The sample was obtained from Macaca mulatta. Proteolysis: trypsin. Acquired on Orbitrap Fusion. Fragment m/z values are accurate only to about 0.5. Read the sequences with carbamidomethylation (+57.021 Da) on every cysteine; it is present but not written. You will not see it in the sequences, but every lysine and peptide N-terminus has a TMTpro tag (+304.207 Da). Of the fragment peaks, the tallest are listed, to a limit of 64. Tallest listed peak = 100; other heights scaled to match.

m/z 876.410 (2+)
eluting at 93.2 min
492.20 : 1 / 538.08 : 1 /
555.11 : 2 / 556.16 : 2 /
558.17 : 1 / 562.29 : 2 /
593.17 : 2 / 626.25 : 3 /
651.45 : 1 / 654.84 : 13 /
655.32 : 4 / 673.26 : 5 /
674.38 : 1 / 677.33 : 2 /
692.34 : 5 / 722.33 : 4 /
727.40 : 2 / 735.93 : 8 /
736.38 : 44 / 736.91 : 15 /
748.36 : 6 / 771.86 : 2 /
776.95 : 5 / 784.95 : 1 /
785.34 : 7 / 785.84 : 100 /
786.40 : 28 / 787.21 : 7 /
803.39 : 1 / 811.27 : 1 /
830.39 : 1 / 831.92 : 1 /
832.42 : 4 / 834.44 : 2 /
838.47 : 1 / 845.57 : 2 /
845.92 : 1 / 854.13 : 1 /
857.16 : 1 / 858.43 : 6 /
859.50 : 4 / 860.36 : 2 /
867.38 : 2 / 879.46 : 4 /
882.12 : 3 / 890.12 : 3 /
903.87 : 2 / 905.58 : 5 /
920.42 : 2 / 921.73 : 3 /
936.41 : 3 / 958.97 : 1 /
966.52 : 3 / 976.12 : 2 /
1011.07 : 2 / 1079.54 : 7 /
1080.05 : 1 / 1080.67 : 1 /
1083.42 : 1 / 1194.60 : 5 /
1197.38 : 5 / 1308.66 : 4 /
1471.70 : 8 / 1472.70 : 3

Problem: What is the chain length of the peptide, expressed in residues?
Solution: The peptide has 14 residues.

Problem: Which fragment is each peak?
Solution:
y7	786.40
b12	1471.70
b8	1079.54
y7 M+1	787.21
b5	748.36
b9	1194.60
y6	673.26
b6	879.46
b11	1308.66
y6-18	655.32
b12 M+1	1472.70
b7	966.52
y6 M+1	674.38

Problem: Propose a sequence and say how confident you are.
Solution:
1) GEADAMSLDGGYVY (confident, 99%)